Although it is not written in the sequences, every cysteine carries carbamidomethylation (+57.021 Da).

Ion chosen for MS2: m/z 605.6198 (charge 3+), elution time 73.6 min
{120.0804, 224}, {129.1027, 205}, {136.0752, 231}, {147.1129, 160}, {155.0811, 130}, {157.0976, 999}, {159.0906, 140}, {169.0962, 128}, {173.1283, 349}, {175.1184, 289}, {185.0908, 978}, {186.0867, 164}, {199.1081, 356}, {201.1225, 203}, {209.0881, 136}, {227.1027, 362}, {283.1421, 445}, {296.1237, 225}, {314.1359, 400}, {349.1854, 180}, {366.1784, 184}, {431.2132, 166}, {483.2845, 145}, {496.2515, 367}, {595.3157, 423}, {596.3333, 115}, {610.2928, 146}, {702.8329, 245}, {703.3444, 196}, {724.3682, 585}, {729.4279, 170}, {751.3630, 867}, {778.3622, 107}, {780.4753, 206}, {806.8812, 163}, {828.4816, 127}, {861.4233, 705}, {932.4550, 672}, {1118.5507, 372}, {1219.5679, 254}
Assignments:
ion	m/z
a2	157.10
b2	185.09
y13++	751.36
y7	861.42
y8	932.46
y6	724.37
internal-PGQ	283.14
y5	595.32
b3	314.14
y9	1118.55
y4	496.25
internal-PE	227.10
internal-PE-CO	199.11
y1	175.12
y10	1219.57
y12++	702.83
b3-H2O	296.12
imm. F	120.08
internal-HEV	366.18
y3	349.19
y7++	431.21
internal-GQ	186.09
y14-H2O++	806.88
y10++	610.29
imm. W	159.09
internal-PG	155.08
Best candidate: SPEPGQTWAHEVFSSR [very strong]
Chemical formula: C80H115N23O26
Error: -0.4 ppm
Matched intensity: 80%
Bond coverage: 12 of 15
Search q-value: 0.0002
Order not shown by the fragments: S1-P2, G5-Q6

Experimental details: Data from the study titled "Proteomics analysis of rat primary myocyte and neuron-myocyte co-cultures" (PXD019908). Sample species: Rattus norvegicus. Experimental condition: material: neonatal cardiomyocyte and sympathetic neuron co-culture cells; treatment: co-culture with sympathetic stellate neurons. Proteins were digested with trypsin. The mass spectrometer used for acquisition was Q Exactive.